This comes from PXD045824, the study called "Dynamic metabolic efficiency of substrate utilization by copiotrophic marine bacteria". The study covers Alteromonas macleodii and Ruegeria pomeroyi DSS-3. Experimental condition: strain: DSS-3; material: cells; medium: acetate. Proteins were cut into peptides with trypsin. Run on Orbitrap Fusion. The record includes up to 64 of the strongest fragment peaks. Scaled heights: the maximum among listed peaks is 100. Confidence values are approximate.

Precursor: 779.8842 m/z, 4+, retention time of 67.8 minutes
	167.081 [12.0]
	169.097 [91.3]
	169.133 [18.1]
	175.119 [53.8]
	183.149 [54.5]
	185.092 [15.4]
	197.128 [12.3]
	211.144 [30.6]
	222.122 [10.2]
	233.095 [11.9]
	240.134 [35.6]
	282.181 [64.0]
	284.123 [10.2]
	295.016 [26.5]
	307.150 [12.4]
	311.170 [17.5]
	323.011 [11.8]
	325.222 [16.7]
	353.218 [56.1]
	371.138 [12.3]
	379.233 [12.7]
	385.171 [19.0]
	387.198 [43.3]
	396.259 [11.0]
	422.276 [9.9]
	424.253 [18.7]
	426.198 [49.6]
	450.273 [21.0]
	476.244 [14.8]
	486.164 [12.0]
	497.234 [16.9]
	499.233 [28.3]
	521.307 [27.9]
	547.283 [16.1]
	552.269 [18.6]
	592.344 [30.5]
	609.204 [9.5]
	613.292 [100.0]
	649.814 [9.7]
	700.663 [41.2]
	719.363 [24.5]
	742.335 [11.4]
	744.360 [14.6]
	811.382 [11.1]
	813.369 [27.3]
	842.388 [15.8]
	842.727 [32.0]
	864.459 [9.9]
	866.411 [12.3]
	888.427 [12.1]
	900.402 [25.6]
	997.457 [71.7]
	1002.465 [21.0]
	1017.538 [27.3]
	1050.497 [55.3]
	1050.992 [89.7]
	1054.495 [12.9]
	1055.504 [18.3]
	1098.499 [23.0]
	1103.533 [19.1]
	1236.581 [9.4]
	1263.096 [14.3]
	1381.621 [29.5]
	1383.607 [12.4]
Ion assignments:
167.081 → PS-H2O internal
169.097 → b2
169.133 → PV-CO internal
175.119 → y1
183.149 → PI-CO internal
185.092 → PS internal
197.128 → PV internal
211.144 → PI internal
222.122 → b3-H2O
240.134 → b3
282.181 → API internal
284.123 → PAD internal
307.150 → y5(2+)
311.170 → PVN internal
353.218 → APIA internal
379.233 → PAPI internal
385.171 → PADT internal
387.198 → y3
422.276 → a5
426.198 → PVND internal
450.273 → b5
499.233 → y9(2+)
521.307 → b6
592.344 → b7
613.292 → y5
700.663 → y20(3+)
742.335 → y6
813.369 → y7
842.388 → y24(3+)
842.727 → y24(3+) isotope
900.402 → y8
997.457 → y9
1017.538 → b11
1050.497 → y20(2+)
1050.992 → y20(2+) isotope
1098.499 → y10
1263.096 → y24(2+)
1381.621 → y13
Sequences that fit:
  APAPIAAPVNDPPMHGAKPADTPSAEPEPDR, 99%
Theoretical neutral mass: 3115.5033 Da | Protein: DUF4177 domain-containing protein (SPO2848, Q5LPK0) | Position in protein: 138-168 | Observed mass: 3115.508 Da | Residues the ladder does not order: A1-P2, P4-I5, P8-D11, P12-K18, P19-D21, P27-E28, P29-D30